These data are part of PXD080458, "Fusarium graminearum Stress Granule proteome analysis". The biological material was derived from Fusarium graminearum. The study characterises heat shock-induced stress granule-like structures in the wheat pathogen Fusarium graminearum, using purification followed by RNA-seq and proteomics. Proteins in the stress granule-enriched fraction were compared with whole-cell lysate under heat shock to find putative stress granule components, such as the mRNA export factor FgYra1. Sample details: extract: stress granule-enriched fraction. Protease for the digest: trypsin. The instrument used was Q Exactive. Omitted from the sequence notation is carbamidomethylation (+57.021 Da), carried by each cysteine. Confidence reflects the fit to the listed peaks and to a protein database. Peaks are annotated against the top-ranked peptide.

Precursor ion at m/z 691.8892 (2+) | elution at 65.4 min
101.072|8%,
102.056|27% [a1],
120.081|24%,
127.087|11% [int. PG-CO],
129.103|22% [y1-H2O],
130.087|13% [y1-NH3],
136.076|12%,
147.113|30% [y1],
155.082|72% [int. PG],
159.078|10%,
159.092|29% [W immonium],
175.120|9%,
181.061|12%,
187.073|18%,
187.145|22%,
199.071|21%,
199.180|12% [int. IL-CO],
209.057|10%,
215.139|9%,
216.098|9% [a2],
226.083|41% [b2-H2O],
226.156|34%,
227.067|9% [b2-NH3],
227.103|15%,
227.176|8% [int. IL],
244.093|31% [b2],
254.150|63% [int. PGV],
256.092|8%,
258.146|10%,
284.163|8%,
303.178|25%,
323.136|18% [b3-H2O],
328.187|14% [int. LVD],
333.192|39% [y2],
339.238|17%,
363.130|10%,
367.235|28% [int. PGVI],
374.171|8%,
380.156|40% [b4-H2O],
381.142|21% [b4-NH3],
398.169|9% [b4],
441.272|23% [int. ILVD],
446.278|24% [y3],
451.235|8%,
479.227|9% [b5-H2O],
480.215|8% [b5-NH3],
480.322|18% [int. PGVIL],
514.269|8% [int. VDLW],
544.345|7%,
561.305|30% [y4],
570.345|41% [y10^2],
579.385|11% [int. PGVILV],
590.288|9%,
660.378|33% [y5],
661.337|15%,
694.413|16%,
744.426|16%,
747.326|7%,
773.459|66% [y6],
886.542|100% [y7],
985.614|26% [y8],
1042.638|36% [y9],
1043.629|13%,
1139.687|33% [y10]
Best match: ENPGVILVDLWK (almost certain)
PTMs: none
Chemical formula: C65H103N15O18
Error: +2.4 ppm
Backbone bonds with an ion: 10 of 11
Measured neutral mass: 1381.764 Da